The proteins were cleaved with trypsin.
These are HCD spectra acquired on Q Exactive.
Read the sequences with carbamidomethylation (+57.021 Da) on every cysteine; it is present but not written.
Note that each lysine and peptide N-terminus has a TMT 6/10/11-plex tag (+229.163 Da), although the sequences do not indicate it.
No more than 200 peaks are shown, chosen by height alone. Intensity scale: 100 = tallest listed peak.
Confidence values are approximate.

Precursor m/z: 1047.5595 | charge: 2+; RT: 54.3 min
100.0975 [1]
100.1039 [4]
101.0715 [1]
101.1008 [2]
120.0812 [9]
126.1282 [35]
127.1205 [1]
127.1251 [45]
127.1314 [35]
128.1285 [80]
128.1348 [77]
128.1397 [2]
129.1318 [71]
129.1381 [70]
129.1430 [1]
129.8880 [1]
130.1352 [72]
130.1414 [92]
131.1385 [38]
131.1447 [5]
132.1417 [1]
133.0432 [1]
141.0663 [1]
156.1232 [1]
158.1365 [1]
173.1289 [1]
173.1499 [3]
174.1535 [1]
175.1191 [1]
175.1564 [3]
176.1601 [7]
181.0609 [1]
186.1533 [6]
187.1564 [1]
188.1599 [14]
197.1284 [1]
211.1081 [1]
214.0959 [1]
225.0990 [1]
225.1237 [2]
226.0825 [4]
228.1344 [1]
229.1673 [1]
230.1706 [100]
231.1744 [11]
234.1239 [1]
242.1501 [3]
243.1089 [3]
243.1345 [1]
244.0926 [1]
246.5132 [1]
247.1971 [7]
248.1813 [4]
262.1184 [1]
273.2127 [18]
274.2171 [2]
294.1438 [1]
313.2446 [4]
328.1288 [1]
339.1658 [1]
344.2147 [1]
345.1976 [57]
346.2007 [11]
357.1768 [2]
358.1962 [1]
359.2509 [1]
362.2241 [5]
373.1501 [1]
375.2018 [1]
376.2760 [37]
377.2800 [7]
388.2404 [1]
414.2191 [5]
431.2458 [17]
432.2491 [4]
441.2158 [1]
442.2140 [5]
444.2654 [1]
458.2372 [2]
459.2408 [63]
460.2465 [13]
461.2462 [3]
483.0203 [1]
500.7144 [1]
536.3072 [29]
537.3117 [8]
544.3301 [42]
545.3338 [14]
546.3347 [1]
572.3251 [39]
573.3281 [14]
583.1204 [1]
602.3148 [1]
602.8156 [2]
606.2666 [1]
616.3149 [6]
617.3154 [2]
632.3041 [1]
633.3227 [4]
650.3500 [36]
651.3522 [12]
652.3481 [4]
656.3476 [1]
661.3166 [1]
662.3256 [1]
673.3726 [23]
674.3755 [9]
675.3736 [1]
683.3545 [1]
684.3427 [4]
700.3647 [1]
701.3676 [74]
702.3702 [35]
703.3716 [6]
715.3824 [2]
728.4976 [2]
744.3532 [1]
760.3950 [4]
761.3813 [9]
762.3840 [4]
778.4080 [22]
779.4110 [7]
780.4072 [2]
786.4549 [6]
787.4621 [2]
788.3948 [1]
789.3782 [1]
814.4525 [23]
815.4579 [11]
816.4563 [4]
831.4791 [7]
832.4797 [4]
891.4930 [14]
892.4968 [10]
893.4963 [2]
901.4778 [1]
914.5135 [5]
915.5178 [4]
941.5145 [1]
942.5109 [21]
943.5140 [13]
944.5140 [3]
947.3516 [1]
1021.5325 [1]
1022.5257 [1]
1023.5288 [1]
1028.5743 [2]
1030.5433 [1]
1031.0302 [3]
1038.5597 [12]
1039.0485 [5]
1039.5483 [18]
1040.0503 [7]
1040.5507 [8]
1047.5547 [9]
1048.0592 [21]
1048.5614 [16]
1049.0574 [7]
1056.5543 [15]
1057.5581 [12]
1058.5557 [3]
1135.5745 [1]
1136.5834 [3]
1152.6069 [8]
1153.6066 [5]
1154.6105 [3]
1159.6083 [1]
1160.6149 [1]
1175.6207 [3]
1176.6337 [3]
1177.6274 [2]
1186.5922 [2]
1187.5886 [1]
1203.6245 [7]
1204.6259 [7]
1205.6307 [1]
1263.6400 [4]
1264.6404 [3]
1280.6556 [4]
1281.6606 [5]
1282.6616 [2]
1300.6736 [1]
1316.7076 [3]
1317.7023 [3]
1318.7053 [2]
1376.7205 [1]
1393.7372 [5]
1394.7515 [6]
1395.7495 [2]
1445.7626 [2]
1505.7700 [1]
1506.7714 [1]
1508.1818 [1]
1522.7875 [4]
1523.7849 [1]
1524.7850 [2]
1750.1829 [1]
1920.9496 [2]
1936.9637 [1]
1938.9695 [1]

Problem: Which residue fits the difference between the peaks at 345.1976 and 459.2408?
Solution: A gap of 114.0432 fits asparagine (N), residue mass 114.0429.

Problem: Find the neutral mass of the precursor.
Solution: From (m/z − 1.00728) × 2 we get 2093.104 Da.

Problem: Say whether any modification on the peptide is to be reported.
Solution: None.

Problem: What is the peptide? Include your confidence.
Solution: DNLELQNFLQNCK
Certainty: confident, 99%
Could also be: none in contention

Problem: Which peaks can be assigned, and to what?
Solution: 230.17 intact tag; 130.14 reporter ion; 128.13 reporter ion; 128.13 reporter ion; 701.37 b4+; 130.14 reporter ion; 129.13 reporter ion; 129.14 reporter ion; 459.24 b2+; 345.20 b1+; 127.13 reporter ion; 544.33 a3+; 572.33 b3+; 131.14 reporter ion; 376.28 y1+; 650.35 y3+; 127.13 reporter ion; 126.13 reporter ion; 702.37 b4+ iso1; 536.31 y2+; 673.37 a4+; 814.45 b5+; 778.41 y4+; 1048.06 precursor++ iso1; 942.51 b6+; 431.25 a2+; 1048.56 precursor++ iso2; 1056.55 b7+; 573.33 b3+ iso1; 891.49 y5+; 545.33 a3+ iso1; 460.25 b2+ iso1; 943.51 b6+ iso1; 651.35 y3+ iso1; 1038.56 y6+; 1057.56 b7+ iso1; 815.46 b5+ iso1; 231.17 intact tag iso1; 346.20 b1+ iso1; 892.50 y5+ iso1; 761.38 y4-NH3+; 120.08 imm(F); 1047.55 precursor++; 674.38 a4+ iso1; 1152.61 y7+; 537.31 y2+ iso1; 1049.06 precursor++ iso3; 377.28 y1+ iso1; 1204.63 b8+ iso1; 779.41 y4+ iso1; 1203.62 b8+; 703.37 b4+ iso2; 786.45 a5+; 1394.75 y9+ iso1; 1039.05 precursor-NH3++; 914.51 a6+; 1153.61 y7+ iso1; 1281.66 y8+ iso1; 442.21 b2-NH3+; 1393.74 y9+; 131.14 reporter ion; 633.32 y3-NH3+; 816.46 b5+ iso2; 1280.66 y8+; 684.34 b4-NH3+; 432.25 a2+ iso1; 1522.79 y10+; 1263.64 y8-NH3+; 760.40 y4-H2O+; 762.38 y4-NH3+ iso1; 915.52 a6+ iso1; 242.15 internal-LQ; 1316.71 b9+; 1175.62 a8+; 1058.56 b7+ iso2; 1154.61 y7+ iso2; 1264.64 y8-NH3+ iso1; 243.11 internal-QN; 461.25 b2+ iso2; 1317.70 b9+ iso1; 1176.63 a8+ iso1; 944.51 b6+ iso2; 225.12 internal-LE-H2O; 787.46 a5+ iso1; 1395.75 y9+ iso2; 1524.79 y10+ iso2; 893.50 y5+ iso2; 128.14 reporter ion; 1318.71 b9+ iso2; 357.18 internal-NLE; 1282.66 y8+ iso2; 1186.59 b8-NH3+; 1177.63 a8+ iso2; 780.41 y4+ iso2; 234.12 internal-NF-CO; 1135.57 y7-NH3+; 675.37 a4+ iso2; 1523.78 y10+ iso1; 129.14 reporter ion; 228.13 internal-NL; 683.35 b4-H2O+; 1505.77 y10-NH3+; 132.14 reporter ion iso1; 1021.53 y6-NH3+; 1187.59 b8-NH3+ iso1; 262.12 internal-NF; 1376.72 y9-NH3+; 127.12 reporter ion; 1205.63 b8+ iso2; 243.13 internal-LE; 101.07 imm(Q); 1506.77 y10-NH3+ iso1; 339.17 internal-NLE-H2O; 133.04 imm(C(cam)); 546.33 a3+ iso2; 359.25 y1-NH3+; 375.20 internal-NFL